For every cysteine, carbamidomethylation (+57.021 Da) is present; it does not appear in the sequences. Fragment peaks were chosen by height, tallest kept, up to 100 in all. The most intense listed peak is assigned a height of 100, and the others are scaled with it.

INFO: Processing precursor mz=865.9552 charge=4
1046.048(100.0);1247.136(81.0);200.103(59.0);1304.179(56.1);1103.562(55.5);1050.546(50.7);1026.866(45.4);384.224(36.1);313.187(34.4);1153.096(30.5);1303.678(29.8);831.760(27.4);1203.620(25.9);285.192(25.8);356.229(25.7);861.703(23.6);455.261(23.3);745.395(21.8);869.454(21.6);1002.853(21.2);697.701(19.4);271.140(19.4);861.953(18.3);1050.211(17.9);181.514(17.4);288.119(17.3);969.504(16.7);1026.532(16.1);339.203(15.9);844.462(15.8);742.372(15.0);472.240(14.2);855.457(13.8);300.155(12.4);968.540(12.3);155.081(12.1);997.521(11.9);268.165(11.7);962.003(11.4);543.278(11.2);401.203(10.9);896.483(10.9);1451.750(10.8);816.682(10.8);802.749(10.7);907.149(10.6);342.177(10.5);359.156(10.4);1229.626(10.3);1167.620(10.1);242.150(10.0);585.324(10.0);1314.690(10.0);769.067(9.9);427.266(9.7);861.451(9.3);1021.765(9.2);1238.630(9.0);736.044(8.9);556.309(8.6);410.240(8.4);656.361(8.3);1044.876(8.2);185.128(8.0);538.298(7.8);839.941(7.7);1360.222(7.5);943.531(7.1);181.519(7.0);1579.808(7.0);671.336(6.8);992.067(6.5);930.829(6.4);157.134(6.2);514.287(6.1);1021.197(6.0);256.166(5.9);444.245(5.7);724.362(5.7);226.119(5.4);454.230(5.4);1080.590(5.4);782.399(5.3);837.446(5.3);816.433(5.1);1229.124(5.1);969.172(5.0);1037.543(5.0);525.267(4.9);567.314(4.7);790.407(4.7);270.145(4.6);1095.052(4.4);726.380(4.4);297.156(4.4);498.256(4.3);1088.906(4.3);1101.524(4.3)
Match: GAALAATDALLSTVDPAMLVQHFSHVVGNGTIQR (0.99)
Modifications: none | Chemical formula: C151H246N44O47S | Precursor error: -0.5 ppm | Explained intensity: 83% | Taxon: Chlamydomonas reinhardtii | Precursor neutral mass: 3459.792 Da | Order taken from the database: G1-A3, G28-R34
Matched peaks: 745.395 -> y(7); 844.462 -> y(8); 943.531 -> y(9); 1080.590 -> y(10); 1167.620 -> y(11); 1314.690 -> y(12); 1451.750 -> y(13); 726.380 -> y(13)^2+; 1579.808 -> y(14); 790.407 -> y(14)^2+; 839.941 -> y(15)^2+; 896.483 -> y(16)^2+; 962.003 -> y(17)^2+; 997.521 -> y(18)^2+; 1046.048 -> y(19)^2+; 697.701 -> y(19)^3+; 1103.562 -> y(20)^2+; 736.044 -> y(20)^3+; 1153.096 -> y(21)^2+; 769.067 -> y(21)^3+; 1203.620 -> y(22)^2+; 802.749 -> y(22)^3+; 1247.136 -> y(23)^2+; 831.760 -> y(23)^3+; 1303.678 -> y(24)^2+; 869.454 -> y(24)^3+; 1360.222 -> y(25)^2+; 907.149 -> y(25)^3+; 930.829 -> y(26)^3+; 969.172 -> y(27)^3+; 1002.853 -> y(28)^3+; 1026.532 -> y(29)^3+; 1050.211 -> y(30)^3+; 200.103 -> b(3); 313.187 -> b(4); 384.224 -> b(5); 455.261 -> b(6); 556.309 -> b(7); 671.336 -> b(8); 742.372 -> b(9); 855.457 -> b(10); 968.540 -> b(11); 1095.052 -> y(20)-NH3^2+; 1238.630 -> y(23)-NH3^2+; 538.298 -> b(7)-H2O; 724.362 -> b(9)-H2O; 837.446 -> b(10)-H2O; 285.192 -> a(4); 356.229 -> a(5); 427.266 -> a(6); 861.451 -> prec-H2O^4+; 861.703 -> prec-NH3^4+; 157.134 -> internal AL-CO; 185.128 -> internal AL; 242.150 -> internal IQ; 256.166 -> internal AAL; 271.140 -> internal VGN; 288.119 -> internal ATD; 300.155 -> internal DAL; 359.156 -> internal AATD; 401.203 -> internal TDAL; 861.953 -> prec-NH3^4+ isotope; 969.504 -> y(27)^3+ isotope; 1026.866 -> y(29)^3+ isotope; 1050.546 -> y(30)^3+ isotope; 1304.179 -> y(24)^2+ isotope

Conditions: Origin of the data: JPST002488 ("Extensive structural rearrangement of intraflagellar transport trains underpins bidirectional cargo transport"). organism=Chlamydomonas reinhardtii. Deciliated cilia cross-linked in situ with 1 mM DSSO, acetone precipitated, reduced, alkylated, digested with trypsin/LysC, C18 desalted, fractionated by Superdex 30 size exclusion chromatography; Orbitrap Eclipse LC-MS with FAIMS at several compensation voltages. Experimental condition: strain: CC-4422 (dhc1b-3, mt+); genotype: dhc1b-3 temperature-sensitive dynein-2 heavy chain mutant; material: cilia; treatment: 34 °C for 10 hours, in situ DSSO cross-linking; medium: Tris-acetate-phosphate (TAP); extract: DSSO cross-linked peptides, size exclusion chromatography fraction; fraction: SEC B2. The digest was prepared with trypsin. Acquisition instrument: Orbitrap Eclipse.